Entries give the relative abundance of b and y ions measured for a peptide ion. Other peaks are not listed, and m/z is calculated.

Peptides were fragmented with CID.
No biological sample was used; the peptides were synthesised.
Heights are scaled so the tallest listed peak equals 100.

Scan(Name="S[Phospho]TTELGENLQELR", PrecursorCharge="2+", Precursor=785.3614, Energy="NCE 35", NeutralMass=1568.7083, ions={269.053: (2, "b2"), 288.203: (10, "y2"), 370.101: (3, "b3"), 386.719: (2, "y6 2+"), 417.246: (23, "y3"), 499.144: (10, "b4"), 536.293: (5, "y9 2+"), 545.304: (29, "y4"), 600.815: (1, "y10 2+"), 612.228: (12, "b5"), 651.338: (22, "y11 2+"), 658.388: (12, "y5"), 669.249: (2, "b6"), 701.862: (3, "y12 2+"), 772.431: (29, "y6"), 798.292: (1, "b7"), 901.474: (15, "y7"), 912.335: (4, "b8"), 958.495: (100, "y8"), 1025.419: (8, "b9"), 1071.579: (49, "y9"), 1153.477: (6, "b10"), 1200.622: (11, "y10"), 1282.520: (4, "b11"), 1395.604: (4, "b12")})

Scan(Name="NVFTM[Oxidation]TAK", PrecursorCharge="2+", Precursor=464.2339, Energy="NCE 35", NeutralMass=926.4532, ions={214.119: (25, "b2"), 361.187: (5, "b3"), 407.212: (2, "y7 2+"), 567.281: (9, "y5"), 714.349: (100, "y6")})

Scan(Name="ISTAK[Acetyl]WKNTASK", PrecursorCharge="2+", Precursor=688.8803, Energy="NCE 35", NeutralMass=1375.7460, ions={201.123: (1, "b2"), 234.145: (13, "y2"), 302.171: (2, "b3"), 305.182: (7, "y3"), 373.208: (8, "b4"), 406.230: (10, "y4"), 417.727: (3, "y7 2+"), 429.248: (1, "b7 2+"), 486.269: (2, "b8 2+"), 502.780: (19, "y8 2+"), 520.273: (32, "y5"), 536.793: (2, "b9 2+"), 538.298: (15, "y9 2+"), 543.314: (13, "b5"), 572.311: (6, "b10 2+"), 588.822: (100, "y10 2+"), 615.828: (8, "b11 2+"), 632.338: (38, "y11 2+"), 648.367: (44, "y6"), 729.393: (11, "b6"), 834.447: (73, "y7"), 857.488: (7, "b7"), 971.531: (7, "b8"), 1004.552: (29, "y8"), 1072.579: (10, "b9"), 1075.589: (13, "y9"), 1143.616: (26, "b10"), 1176.637: (8, "y10"), 1230.648: (14, "b11"), 1263.669: (1, "y11")})